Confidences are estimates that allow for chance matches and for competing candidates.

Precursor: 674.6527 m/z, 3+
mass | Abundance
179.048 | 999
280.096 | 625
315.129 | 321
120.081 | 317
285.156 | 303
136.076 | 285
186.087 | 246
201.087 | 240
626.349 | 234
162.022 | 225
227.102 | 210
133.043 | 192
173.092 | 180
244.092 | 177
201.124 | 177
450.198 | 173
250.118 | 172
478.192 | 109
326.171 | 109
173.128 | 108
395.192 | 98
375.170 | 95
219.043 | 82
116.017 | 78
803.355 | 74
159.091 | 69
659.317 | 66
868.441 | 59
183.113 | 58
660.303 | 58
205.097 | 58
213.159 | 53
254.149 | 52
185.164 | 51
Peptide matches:
- AENYPEVSIDQVGQVLTC[+57.0215], 90%
Molecular formula: C86H136N22O32S
Protein match: Mucin-5B (MUC5B, Q9HC84)
Residues: 1832-1849
Taxon: Homo sapiens
Neutral mass: 2020.936 Da
Specificity: one end was not made by the enzyme
Fragment matches:
- 179.048: y1
- 280.096: y2
- 201.087: b2
- 315.129: b3
- 478.192: b4
- 803.355: b7
- 375.170: y3-H2O
- 659.317: y6-H2O
- 660.303: y6-NH3
- 173.092: a2
- 450.198: a4
- 173.128: int(SI-CO)
- 183.113: int(SI-H2O)
- 185.164: int(VL-CO)
- 186.087: int(GQ)
- 201.124: int(SI)
- 213.159: int(VL)
- 227.102: int(PE)
- 244.092: int(EN)
- 285.156: int(QVG)
- 326.171: int(PEV)
- 133.043: immonium C(cam)
- 136.076: immonium Y

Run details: The sample was taken from Homo sapiens. Sample conditions: material: sputum. The digest was prepared with trypsin. Acquisition instrument: Q Exactive HF.